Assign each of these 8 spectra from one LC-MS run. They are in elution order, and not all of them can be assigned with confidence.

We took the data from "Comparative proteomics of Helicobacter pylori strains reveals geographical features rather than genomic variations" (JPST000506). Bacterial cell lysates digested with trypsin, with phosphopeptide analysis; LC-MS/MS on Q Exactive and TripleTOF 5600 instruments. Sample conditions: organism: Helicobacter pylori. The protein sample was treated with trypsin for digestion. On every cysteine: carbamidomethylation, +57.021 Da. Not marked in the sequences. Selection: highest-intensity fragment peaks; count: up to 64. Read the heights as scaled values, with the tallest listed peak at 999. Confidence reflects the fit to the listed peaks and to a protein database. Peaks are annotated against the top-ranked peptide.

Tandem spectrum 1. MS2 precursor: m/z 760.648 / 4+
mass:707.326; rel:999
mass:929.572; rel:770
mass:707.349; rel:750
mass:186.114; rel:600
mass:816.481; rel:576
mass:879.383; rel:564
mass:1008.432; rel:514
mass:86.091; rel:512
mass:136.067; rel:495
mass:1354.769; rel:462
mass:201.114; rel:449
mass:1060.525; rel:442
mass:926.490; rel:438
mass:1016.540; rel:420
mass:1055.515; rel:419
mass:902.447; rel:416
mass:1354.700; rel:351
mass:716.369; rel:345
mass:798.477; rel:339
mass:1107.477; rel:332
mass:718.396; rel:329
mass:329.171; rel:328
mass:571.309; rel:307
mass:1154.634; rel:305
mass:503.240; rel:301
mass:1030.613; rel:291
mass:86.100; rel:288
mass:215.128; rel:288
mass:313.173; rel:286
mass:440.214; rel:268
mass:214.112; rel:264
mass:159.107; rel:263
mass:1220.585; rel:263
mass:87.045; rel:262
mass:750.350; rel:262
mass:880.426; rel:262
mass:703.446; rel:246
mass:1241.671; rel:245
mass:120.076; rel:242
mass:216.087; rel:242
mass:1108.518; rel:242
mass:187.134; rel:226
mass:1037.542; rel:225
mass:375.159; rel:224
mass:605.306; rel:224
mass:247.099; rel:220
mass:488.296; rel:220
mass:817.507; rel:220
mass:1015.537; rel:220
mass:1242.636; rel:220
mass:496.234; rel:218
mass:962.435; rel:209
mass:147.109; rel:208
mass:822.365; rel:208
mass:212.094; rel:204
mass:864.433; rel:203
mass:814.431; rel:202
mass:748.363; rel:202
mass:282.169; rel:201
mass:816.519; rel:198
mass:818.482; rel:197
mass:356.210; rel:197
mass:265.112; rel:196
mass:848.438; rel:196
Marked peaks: 798.477 [y7-H2O], 816.481 [y7], 902.447 [b8], 929.572 [y8], 1015.537 [b9], 1030.613 [y9], 1241.671 [y21^2+], 1354.700 [b12]
Best candidate: ISVEESTRLPLEYYTNNTLNTLELVK
Confidence: 55%
Lower-ranked matches: ISVEESTRLPLEYYTNNTINTLELVK (35%)

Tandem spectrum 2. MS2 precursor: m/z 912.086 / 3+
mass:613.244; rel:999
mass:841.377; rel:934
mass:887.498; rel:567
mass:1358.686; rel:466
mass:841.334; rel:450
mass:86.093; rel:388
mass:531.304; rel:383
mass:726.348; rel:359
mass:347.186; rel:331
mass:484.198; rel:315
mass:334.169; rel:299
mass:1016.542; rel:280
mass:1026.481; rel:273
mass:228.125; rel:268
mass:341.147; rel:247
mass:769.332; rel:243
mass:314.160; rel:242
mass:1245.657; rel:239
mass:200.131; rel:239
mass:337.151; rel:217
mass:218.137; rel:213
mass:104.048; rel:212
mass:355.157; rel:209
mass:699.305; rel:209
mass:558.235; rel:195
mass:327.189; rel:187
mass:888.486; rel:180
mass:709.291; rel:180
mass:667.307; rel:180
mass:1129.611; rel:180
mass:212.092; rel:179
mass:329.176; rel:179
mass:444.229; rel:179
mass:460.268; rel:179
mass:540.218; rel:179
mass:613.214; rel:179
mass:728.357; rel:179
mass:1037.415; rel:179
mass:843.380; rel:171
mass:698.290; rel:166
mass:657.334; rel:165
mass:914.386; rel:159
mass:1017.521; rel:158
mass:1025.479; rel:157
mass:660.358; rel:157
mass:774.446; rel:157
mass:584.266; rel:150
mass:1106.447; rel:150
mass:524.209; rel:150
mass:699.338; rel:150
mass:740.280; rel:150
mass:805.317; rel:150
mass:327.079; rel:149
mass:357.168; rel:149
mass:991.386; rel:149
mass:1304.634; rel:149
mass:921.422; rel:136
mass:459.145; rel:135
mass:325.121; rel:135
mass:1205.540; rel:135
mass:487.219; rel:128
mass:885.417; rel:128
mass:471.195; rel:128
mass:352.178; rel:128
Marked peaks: 329.176 [y3-H2O], 347.186 [y3], 460.268 [y4], 531.304 [y5], 660.358 [y6], 887.498 [y8], 1016.542 [y9], 1129.611 [y10]
Best candidate: (+42.01)-MTQEELDALMNDGDLENLEALEAK
Confidence: 90%

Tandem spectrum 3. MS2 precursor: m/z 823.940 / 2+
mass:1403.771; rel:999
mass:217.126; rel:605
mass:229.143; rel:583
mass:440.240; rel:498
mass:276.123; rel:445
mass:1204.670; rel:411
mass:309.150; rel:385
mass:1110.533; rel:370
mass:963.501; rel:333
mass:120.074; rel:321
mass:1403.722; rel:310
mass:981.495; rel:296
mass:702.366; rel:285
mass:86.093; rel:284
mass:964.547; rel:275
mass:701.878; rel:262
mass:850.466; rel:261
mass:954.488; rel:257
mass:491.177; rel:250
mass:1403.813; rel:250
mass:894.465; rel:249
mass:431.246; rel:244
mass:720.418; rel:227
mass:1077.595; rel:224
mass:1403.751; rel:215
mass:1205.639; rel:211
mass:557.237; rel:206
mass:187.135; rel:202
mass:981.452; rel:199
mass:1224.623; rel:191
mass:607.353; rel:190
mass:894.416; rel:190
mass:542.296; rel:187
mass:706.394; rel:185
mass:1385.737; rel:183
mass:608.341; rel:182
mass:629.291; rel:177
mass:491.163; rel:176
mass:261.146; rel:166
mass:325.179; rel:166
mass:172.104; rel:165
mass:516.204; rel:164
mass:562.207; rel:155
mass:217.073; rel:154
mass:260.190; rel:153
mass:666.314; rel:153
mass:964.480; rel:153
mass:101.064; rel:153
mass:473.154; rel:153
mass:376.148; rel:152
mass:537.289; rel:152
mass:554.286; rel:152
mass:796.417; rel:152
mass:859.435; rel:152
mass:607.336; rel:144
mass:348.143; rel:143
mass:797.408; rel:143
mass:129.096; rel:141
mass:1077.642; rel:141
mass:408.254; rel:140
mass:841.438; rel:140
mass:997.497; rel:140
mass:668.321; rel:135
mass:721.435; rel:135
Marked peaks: 607.353 [y5], 701.878 [y12^2+], 720.418 [y6], 963.501 [y8], 1204.670 [y10], 1385.737 [y12-NH3]
Best candidate: MIPTQLNEIAEFLK
Confidence: 90%

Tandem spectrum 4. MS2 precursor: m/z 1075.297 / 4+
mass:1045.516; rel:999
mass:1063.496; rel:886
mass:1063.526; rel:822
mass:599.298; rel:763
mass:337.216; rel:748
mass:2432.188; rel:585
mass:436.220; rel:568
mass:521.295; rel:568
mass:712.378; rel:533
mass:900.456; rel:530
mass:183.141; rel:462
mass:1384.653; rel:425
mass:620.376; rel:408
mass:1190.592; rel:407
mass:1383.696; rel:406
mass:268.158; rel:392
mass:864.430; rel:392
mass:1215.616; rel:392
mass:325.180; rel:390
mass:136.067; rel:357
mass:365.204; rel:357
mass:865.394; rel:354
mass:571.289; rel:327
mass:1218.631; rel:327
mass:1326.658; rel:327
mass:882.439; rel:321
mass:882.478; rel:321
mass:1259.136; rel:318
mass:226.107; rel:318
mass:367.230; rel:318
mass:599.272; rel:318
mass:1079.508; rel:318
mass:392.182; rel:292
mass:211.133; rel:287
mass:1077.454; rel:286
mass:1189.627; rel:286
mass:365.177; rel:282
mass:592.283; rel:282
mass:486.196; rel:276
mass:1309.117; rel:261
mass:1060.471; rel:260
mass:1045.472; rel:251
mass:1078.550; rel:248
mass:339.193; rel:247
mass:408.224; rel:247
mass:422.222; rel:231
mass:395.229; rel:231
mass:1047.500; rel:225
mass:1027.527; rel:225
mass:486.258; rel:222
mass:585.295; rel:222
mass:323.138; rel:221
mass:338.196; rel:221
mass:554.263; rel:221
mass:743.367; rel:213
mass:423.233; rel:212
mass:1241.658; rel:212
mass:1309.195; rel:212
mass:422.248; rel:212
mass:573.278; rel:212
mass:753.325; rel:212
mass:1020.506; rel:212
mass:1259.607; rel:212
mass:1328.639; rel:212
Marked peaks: 554.263 [y14^3+], 592.283 [y5], 599.298 [b6], 712.378 [b7], 865.394 [y7], 882.439 [b9-H2O], 882.478 [b18-H2O^2+], 900.456 [b9], 1045.516 [b10-H2O], 1063.526 [b10], 1215.616 [y21^2+], 1326.658 [y11]
Best candidate: IGGHAYLSTYPGPIGVVVSPQLFGLNNYGHIPNLCSLCGR
Confidence: 60%

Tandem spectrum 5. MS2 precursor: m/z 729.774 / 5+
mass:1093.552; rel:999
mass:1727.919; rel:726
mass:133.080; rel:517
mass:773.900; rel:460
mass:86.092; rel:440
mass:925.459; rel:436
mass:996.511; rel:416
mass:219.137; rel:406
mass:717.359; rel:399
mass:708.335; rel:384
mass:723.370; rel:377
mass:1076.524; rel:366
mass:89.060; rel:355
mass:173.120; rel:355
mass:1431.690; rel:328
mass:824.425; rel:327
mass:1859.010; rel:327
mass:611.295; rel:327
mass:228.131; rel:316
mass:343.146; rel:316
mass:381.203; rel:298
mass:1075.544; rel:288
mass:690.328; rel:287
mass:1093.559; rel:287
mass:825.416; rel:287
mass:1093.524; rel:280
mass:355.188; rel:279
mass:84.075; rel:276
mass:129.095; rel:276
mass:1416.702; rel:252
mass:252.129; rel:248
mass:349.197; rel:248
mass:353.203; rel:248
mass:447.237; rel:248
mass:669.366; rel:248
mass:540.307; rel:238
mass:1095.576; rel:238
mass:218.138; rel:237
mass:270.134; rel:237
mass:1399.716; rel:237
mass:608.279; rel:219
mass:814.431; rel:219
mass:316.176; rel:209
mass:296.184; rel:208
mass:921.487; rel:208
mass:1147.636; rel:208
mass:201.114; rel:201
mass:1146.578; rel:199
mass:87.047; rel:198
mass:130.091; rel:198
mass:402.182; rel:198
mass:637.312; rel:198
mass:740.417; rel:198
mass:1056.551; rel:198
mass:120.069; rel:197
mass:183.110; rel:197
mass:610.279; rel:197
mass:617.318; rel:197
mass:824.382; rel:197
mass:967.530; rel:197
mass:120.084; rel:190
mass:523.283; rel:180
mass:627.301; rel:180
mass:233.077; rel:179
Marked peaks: 120.084 [immonium F], 523.283 [b5-NH3], 540.307 [b5], 610.279 [y5], 617.318 [b11^2+], 669.366 [b18^3+], 708.335 [b13-NH3^2+], 723.370 [y6], 824.425 [y7], 921.487 [b17-NH3^2+], 925.459 [y8], 996.511 [y9], 1075.544 [y10-H2O], 1076.524 [y10-NH3], 1093.552 [y10], 1146.578 [b10], 1727.919 [b16-H2O], 1859.010 [b17]
Best candidate: KPSINKFDTDSQAIISLFVSSSSVPATTLNDYAK
Confidence: 90%

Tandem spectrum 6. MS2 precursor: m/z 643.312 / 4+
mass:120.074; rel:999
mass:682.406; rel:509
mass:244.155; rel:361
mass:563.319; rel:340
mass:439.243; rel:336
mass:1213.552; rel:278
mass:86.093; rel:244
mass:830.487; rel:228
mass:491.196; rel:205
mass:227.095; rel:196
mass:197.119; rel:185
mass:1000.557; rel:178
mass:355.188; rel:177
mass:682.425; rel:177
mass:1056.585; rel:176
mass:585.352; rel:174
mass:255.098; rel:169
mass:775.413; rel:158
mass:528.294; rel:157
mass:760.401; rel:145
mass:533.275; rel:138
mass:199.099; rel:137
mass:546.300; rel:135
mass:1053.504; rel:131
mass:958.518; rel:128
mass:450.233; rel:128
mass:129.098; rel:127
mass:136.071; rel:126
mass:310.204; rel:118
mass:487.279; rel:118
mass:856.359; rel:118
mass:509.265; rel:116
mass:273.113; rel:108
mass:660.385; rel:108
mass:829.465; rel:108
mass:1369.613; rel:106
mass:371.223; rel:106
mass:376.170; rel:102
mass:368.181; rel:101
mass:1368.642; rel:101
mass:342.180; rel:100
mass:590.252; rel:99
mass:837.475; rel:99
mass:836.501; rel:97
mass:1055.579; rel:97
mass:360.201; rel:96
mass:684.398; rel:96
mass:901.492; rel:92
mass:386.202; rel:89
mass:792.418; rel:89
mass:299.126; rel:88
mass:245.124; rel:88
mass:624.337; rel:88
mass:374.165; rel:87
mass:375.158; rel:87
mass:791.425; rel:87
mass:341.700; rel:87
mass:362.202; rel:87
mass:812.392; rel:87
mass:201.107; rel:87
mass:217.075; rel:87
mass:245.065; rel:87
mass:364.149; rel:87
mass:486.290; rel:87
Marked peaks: 450.233 [b4], 486.290 [y4], 528.294 [y9^2+], 546.300 [b5-NH3], 563.319 [b5], 585.352 [y5], 682.406 [y6], 791.425 [b7], 958.518 [y8], 1053.504 [b9], 1055.579 [y9]
Best candidate: SSFKLPMFDADEFPEFPVIEPK
Confidence: 85%

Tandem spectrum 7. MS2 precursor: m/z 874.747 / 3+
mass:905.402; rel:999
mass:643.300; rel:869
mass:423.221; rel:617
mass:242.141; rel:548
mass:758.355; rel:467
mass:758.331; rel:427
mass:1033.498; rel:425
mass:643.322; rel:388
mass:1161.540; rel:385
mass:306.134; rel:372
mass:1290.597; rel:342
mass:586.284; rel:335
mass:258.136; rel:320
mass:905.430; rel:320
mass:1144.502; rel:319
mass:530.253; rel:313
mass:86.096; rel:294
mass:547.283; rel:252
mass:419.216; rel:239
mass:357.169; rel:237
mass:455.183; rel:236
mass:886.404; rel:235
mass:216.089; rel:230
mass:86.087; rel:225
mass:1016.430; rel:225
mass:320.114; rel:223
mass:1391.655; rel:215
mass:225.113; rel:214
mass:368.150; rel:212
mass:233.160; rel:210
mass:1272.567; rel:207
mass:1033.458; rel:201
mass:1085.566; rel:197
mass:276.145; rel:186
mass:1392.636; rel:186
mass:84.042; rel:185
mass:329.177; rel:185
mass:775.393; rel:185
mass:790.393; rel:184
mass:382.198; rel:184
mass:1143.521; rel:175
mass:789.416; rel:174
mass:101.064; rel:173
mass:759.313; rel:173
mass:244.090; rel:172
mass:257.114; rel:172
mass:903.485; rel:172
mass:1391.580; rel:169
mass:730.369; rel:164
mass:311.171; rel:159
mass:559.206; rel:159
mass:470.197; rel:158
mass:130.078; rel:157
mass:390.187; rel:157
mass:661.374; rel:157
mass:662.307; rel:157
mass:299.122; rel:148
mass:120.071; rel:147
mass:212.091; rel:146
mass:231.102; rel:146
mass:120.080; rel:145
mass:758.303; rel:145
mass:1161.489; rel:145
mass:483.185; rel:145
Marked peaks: 86.096 [immonium L/I], 120.080 [immonium F], 311.171 [b3-H2O], 329.177 [b3], 423.221 [y3], 483.185 [int FDGY], 530.253 [b5-NH3], 547.283 [b5], 586.284 [y4], 643.300 [y5], 758.331 [y6], 789.416 [b7], 905.402 [y7], 1016.430 [y8-NH3], 1033.458 [y8], 1085.566 [b10-H2O], 1143.521 [y9-H2O], 1144.502 [y9-NH3], 1272.567 [y10-H2O], 1391.580 [y11]
Best candidate: LQSAFLENLSQTEQQFDGYFEK
Confidence: 90%

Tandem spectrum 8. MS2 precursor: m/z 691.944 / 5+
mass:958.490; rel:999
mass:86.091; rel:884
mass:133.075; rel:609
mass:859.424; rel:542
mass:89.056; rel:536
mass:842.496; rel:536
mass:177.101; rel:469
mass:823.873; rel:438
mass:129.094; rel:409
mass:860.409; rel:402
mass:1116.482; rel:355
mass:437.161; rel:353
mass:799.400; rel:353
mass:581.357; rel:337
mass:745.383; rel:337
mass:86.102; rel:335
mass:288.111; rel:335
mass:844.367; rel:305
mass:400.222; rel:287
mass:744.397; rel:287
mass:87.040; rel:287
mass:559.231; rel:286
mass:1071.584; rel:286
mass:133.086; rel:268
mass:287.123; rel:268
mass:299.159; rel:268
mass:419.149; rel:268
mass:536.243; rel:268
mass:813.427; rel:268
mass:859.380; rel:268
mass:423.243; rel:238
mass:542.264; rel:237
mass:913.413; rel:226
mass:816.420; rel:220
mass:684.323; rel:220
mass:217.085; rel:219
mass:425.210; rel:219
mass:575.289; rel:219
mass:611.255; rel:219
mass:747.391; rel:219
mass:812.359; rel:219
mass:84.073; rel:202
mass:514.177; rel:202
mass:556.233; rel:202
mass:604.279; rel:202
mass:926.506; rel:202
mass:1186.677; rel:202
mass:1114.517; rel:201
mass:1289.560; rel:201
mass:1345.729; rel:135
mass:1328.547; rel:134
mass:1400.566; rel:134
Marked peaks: 744.397 [y6], 859.424 [y7], 958.490 [y8], 1071.584 [y9], 1289.560 [b12], 1400.566 [b13-H2O]
Best candidate: EGMSQSNNPSKEELDLIITNALIVDYTGIYK
Confidence: 60%